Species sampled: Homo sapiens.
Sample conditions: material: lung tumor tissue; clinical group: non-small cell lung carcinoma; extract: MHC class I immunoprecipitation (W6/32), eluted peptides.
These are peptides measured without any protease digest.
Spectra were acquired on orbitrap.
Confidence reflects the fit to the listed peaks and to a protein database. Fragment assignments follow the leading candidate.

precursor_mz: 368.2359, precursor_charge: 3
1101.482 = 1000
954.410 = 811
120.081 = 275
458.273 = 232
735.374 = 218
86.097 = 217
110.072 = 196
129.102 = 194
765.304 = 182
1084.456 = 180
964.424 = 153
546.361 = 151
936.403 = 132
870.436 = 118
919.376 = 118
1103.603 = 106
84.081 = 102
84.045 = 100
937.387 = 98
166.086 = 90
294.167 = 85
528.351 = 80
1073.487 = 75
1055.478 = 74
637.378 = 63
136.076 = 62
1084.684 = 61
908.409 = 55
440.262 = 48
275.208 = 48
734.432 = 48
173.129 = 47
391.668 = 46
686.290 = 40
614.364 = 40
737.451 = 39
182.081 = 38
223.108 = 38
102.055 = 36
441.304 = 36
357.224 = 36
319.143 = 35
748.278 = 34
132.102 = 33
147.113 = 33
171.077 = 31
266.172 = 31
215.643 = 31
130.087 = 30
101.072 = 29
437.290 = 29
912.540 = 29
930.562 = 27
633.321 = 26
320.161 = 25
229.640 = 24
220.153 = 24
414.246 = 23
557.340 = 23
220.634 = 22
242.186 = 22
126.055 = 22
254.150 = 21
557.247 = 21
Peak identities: {"147.113": "y_1 +K", "275.208": "y_2 +K", "546.361": "y_5 +GTI", "357.224": "b_3 +TRV", "458.273": "b_4 +T", "229.640": "b_4²⁺", "557.340": "b_5 +V", "614.364": "b_6 +G", "129.102": "y_1-H2O", "130.087": "y_1-NH3", "528.351": "y_5-H2O", "440.262": "b_4-H2O", "220.634": "b_4-H2O²⁺", "84.081": "imm. K-NH3", "86.097": "imm. L/I"}
First choice: TRVTVGTIKK - 99%
Intensity explained: 20% | Bonds covered: 6 of 9 | Protein: Polycomb group RING finger protein 5 (PCGF5, Q86SE9)